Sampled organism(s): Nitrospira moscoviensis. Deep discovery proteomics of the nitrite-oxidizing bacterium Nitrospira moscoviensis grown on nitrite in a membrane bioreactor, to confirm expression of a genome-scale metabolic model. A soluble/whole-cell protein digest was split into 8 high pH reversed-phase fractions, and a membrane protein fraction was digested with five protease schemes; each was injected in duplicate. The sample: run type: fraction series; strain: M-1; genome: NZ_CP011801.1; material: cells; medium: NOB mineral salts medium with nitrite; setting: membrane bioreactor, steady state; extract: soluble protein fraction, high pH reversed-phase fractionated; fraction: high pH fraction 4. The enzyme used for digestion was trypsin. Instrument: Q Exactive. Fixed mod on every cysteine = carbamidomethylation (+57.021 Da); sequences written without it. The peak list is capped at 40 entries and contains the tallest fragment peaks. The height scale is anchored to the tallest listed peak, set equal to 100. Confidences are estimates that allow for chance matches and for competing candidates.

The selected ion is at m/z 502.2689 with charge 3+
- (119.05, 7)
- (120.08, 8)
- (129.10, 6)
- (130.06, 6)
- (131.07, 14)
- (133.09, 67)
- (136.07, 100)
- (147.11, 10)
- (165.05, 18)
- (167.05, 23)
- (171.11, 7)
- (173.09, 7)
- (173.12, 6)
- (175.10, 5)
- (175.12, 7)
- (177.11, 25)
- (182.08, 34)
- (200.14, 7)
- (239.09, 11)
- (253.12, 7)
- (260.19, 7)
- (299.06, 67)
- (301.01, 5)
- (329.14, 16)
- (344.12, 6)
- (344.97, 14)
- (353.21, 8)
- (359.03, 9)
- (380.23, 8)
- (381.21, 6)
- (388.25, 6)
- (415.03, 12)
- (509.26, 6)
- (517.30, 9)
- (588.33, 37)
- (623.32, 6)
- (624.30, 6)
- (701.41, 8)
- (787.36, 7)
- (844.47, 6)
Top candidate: QVGLENYLAEQIK - confident
Mods: none
Molecular formula: C67H109N17O22
Theoretical neutral mass: 1503.7933 Da
Cleavages seen: 6 of 12
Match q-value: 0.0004
Protein match: Bacterioferritin (bfrB, A0A0K2G8K8)
Residues: 143-155
Taxon: Nitrospira moscoviensis
Observed mass: 1503.785 Da
Marked peaks: 129.10 [y1-H2O] | 136.07 [Imm-Y] | 147.11 [y1] | 200.14 [a2] | 260.19 [y2] | 329.14 [internal-AEQ] | 380.23 [b4-H2O] | 381.21 [b4-NH3] | 388.25 [y3] | 509.26 [b5-H2O] | 517.30 [y4] | 588.33 [y5] | 623.32 [b6-H2O] | 624.30 [b6-NH3] | 701.41 [y6] | 787.36 [b7-NH3]